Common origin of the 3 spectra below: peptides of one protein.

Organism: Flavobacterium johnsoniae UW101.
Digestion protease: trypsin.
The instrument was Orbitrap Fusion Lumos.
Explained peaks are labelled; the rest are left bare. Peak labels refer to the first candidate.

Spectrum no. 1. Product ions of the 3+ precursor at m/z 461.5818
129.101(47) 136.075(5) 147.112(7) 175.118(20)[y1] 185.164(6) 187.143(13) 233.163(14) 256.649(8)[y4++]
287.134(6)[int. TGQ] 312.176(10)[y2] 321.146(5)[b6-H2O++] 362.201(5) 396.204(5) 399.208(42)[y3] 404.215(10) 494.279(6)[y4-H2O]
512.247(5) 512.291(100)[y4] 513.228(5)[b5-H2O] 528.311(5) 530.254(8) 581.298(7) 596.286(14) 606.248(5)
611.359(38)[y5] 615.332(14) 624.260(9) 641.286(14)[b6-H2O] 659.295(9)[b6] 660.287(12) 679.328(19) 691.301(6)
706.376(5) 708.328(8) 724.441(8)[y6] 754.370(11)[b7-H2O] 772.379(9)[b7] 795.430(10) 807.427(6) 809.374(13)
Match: EDKTGQLVLSHR - confident, 99%

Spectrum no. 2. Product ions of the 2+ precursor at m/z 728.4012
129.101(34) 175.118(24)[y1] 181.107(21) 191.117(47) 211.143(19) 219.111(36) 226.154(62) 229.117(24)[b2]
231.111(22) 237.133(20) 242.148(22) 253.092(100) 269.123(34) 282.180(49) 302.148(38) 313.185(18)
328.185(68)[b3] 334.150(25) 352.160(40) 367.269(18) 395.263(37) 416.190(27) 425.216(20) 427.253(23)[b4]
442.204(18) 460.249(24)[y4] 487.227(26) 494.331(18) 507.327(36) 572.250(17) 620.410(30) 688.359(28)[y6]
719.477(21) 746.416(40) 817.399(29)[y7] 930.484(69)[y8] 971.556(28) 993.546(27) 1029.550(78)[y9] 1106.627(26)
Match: LDVVVLELDVEGR - confident, 99%

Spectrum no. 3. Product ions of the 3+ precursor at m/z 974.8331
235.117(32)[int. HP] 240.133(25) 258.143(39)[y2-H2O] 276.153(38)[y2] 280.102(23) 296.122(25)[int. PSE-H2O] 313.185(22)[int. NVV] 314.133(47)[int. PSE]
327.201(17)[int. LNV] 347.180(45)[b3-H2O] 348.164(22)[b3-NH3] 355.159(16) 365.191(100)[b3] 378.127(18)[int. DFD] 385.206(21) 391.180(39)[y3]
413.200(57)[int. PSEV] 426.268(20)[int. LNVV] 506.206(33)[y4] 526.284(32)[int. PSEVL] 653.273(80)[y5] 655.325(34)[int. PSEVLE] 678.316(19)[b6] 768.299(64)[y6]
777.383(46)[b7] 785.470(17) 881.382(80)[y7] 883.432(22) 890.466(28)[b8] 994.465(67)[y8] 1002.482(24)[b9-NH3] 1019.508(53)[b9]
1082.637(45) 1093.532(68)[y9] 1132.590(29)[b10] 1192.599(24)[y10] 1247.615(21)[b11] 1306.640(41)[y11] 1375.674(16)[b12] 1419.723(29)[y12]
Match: INHPSEVLELDQKLNVVILDFDDEK - confident, 99%

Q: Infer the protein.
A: 30S ribosomal protein S1 (rpsA, A5FG81).

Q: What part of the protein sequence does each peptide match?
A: EDKTGQLVLSHR (101-112), INHPSEVLELDQKLNVVILDFDDEK (253-277), LDVVVLELDVEGR (440-452).

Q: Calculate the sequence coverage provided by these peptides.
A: Residue count: 50 covered of 591 total (8%).